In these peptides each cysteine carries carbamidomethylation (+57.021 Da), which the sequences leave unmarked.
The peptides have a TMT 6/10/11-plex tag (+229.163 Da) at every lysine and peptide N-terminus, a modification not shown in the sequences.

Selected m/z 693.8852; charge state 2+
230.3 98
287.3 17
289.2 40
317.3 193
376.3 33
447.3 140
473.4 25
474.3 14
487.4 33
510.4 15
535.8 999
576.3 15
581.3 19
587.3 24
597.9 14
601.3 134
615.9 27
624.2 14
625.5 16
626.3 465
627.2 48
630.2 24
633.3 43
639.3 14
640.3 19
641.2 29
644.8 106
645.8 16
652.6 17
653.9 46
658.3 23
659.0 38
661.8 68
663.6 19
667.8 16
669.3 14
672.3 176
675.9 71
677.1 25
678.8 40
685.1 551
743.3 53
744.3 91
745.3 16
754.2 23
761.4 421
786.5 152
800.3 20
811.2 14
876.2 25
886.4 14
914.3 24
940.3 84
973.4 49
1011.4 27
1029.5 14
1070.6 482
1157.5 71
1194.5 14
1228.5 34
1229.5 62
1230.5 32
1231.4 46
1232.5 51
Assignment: SPPDQGEAK (99%)
Mods: only the fixed ones | Molecular formula: C54[13C]8H101N13[15N]2O20 | Matched intensity: 69% | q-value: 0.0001 | Protein: TOX high mobility group box family member 2 (Tox2, A2A472) | Residues: 363-371 | Organism: Mus musculus | Neutral mass: 1385.756 Da | Order taken from the database: none
Fragment assignments:
m/z 289.2: a1
m/z 317.3: b1 or y4^2
m/z 376.3: y1
m/z 447.3: y2
m/z 487.4: y7^2
m/z 535.8: y8^2
m/z 576.3: y3
m/z 626.3: b4
m/z 627.2: b4 iso1
m/z 633.3: y4
m/z 685.1: precursor-H2O^2
m/z 743.3: y5-H2O
m/z 744.3: y5-NH3
m/z 745.3: y5-NH3 iso1
m/z 754.2: b5
m/z 761.4: y5
m/z 876.2: y6
m/z 940.3: b7
m/z 973.4: y7
m/z 1011.4: b8
m/z 1070.6: y8

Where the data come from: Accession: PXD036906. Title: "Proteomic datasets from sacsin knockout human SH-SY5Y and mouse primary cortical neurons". Origin (species): Mus musculus. The sample was digested using trypsin. MS/MS fragmentation: CID. Fragment masses are of low resolution, good to about 0.5 m/z.